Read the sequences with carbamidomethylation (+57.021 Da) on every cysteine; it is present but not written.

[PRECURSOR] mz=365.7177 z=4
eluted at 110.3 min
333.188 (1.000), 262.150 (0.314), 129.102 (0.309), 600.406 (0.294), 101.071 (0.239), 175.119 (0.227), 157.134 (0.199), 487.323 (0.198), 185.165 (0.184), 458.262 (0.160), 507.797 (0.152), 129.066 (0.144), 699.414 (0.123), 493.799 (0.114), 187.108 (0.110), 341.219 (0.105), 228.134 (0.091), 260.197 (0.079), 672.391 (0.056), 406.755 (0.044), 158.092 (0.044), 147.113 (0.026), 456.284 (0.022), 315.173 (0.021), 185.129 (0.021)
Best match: KSLTEIKDVLASR
Reliability: 99%
Mods: none; Calculated monoisotopic mass: 1458.8406 Da; Cleavages seen: 6 of 12; Source protein: DNA-directed RNA polymerase subunit alpha (rpoA, Q88QL1); Location: 297-309; Precursor neutral mass: 1458.842 Da
Peak assignments:
333.188 (1.000) = y3, 262.150 (0.314) = y2, 129.102 (0.309) = ?, 600.406 (0.294) = ?, 101.071 (0.239) = ?, 175.119 (0.227) = y1, 157.134 (0.199) = int. LA-28, 487.323 (0.198) = ?, 185.165 (0.184) = ?, 458.262 (0.160) = b8^2, 507.797 (0.152) = b9^2, 129.066 (0.144) = ?, 699.414 (0.123) = ?, 493.799 (0.114) = ?, 187.108 (0.110) = ?, 341.219 (0.105) = ?, 228.134 (0.091) = ?, 260.197 (0.079) = ?, 672.391 (0.056) = b6, 406.755 (0.044) = ?, 158.092 (0.044) = y1-17, 147.113 (0.026) = ?, 456.284 (0.022) = int. IKDV, 315.173 (0.021) = y3-18, 185.129 (0.021) = int. LA

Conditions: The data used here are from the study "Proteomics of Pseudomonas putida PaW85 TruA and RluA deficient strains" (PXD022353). Sample origin: Pseudomonas putida KT2440. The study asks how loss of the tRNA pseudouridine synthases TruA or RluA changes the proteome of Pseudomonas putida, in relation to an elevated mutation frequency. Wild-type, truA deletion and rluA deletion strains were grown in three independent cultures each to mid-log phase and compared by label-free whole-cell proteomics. Conditions of this sample: strain: PaW85 (KT2440 isogenic); material: whole cells; genotype: rluA deletion; medium: M9 glucose + casamino acids; time: mid-log phase. Cleaved with trypsin. Acquisition instrument: LTQ Orbitrap XL.